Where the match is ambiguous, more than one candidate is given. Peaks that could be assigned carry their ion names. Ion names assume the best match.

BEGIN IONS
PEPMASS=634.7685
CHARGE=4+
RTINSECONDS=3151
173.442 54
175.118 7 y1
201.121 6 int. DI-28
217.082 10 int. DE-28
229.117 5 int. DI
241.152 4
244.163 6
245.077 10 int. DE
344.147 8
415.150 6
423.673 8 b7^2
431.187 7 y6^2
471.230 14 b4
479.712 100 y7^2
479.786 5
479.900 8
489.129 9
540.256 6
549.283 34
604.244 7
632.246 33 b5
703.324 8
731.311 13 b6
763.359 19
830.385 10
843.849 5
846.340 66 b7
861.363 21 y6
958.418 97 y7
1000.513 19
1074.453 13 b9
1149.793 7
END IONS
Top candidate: RGEQC[Carboxymethyl]VDIDEC[Carboxymethyl]TIPPYC[Carboxymethyl]HQR (confidence 90%)
Modifications: carboxymethylation on C5, carboxymethylation on C11 and carboxymethylation on C17; Elemental formula: C103H158N30O39S3; Mass error: -0.6 ppm; Share of listed intensity explained: 66%; Cleavages seen: 8 of 19; Source protein: EGF-containing fibulin-like extracellular matrix protein 1 (EFEMP1, Q12805); Protein positions: 208-227; Taxon: Homo sapiens

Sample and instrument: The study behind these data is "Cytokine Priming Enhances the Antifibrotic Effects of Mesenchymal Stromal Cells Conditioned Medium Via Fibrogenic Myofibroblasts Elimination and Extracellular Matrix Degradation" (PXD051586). The sample was obtained from Homo sapiens. Conditions of this sample: strain: adipose-derived mesenchymal stromal cells; material: conditioned medium; treatment: none (resting); extract: proteins retained on 3 kDa filter. Protease: trypsin. Spectra from Orbitrap Fusion.